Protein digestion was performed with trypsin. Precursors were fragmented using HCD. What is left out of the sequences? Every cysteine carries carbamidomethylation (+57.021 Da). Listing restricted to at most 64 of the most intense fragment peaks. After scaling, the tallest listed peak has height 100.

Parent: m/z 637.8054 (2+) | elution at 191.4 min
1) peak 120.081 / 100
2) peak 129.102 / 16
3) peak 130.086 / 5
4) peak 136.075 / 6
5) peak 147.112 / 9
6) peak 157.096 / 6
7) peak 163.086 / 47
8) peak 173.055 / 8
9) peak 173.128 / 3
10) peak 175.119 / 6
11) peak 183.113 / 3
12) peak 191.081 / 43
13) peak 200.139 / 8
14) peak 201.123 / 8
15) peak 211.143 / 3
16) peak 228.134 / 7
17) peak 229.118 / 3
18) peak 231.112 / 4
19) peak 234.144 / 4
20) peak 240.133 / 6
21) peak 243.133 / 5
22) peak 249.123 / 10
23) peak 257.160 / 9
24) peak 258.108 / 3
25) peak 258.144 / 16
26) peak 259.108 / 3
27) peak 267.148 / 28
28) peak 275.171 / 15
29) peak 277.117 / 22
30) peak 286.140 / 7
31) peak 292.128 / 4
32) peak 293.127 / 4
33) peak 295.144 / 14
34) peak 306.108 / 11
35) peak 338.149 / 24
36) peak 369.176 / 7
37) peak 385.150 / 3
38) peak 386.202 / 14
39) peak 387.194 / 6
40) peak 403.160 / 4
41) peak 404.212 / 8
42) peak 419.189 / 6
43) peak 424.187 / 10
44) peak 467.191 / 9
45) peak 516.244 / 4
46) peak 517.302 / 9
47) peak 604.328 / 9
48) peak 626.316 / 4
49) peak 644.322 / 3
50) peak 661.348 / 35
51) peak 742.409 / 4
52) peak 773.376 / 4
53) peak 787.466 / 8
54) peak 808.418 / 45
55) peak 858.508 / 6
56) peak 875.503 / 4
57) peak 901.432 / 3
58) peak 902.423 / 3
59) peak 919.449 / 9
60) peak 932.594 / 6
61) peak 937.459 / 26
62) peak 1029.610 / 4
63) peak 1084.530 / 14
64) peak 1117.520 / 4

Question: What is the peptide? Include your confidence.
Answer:
* (carb)-FFEFGSLEQK, almost certain, 99%

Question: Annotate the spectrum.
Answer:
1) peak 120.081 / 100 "imm(F)"
2) peak 129.102 / 16 "y1-H2O"
3) peak 130.086 / 5 "y1-NH3"
4) peak 136.075 / 6 "?"
5) peak 147.112 / 9 "y1"
6) peak 157.096 / 6 "?"
7) peak 163.086 / 47 "a1"
8) peak 173.055 / 8 "?"
9) peak 173.128 / 3 "SL-CO internal"
10) peak 175.119 / 6 "?"
11) peak 183.113 / 3 "SL-H2O internal"
12) peak 191.081 / 43 "b1"
13) peak 200.139 / 8 "?"
14) peak 201.123 / 8 "SL internal"
15) peak 211.143 / 3 "?"
16) peak 228.134 / 7 "?"
17) peak 229.118 / 3 "?"
18) peak 231.112 / 4 "?"
19) peak 234.144 / 4 "?"
20) peak 240.133 / 6 "?"
21) peak 243.133 / 5 "LE internal"
22) peak 249.123 / 10 "FE-CO internal"
23) peak 257.160 / 9 "y2-H2O"
24) peak 258.108 / 3 "EQ internal"
25) peak 258.144 / 16 "y2-NH3"
26) peak 259.108 / 3 "FE-H2O internal"
27) peak 267.148 / 28 "?"
28) peak 275.171 / 15 "y2"
29) peak 277.117 / 22 "FE internal"
30) peak 286.140 / 7 "?"
31) peak 292.128 / 4 "FGS internal"
32) peak 293.127 / 4 "?"
33) peak 295.144 / 14 "?"
34) peak 306.108 / 11 "?"
35) peak 338.149 / 24 "b2"
36) peak 369.176 / 7 "?"
37) peak 385.150 / 3 "?"
38) peak 386.202 / 14 "y3-H2O"
39) peak 387.194 / 6 "?"
40) peak 403.160 / 4 "?"
41) peak 404.212 / 8 "y3"
42) peak 419.189 / 6 "?"
43) peak 424.187 / 10 "FEF internal"
44) peak 467.191 / 9 "b3"
45) peak 516.244 / 4 "?"
46) peak 517.302 / 9 "y4"
47) peak 604.328 / 9 "y5"
48) peak 626.316 / 4 "?"
49) peak 644.322 / 3 "y6-NH3"
50) peak 661.348 / 35 "y6"
51) peak 742.409 / 4 "?"
52) peak 773.376 / 4 "?"
53) peak 787.466 / 8 "?"
54) peak 808.418 / 45 "y7"
55) peak 858.508 / 6 "?"
56) peak 875.503 / 4 "?"
57) peak 901.432 / 3 "?"
58) peak 902.423 / 3 "?"
59) peak 919.449 / 9 "y8-H2O"
60) peak 932.594 / 6 "?"
61) peak 937.459 / 26 "y8"
62) peak 1029.610 / 4 "?"
63) peak 1084.530 / 14 "y9"
64) peak 1117.520 / 4 "?"

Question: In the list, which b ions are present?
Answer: b1, b2 and b3.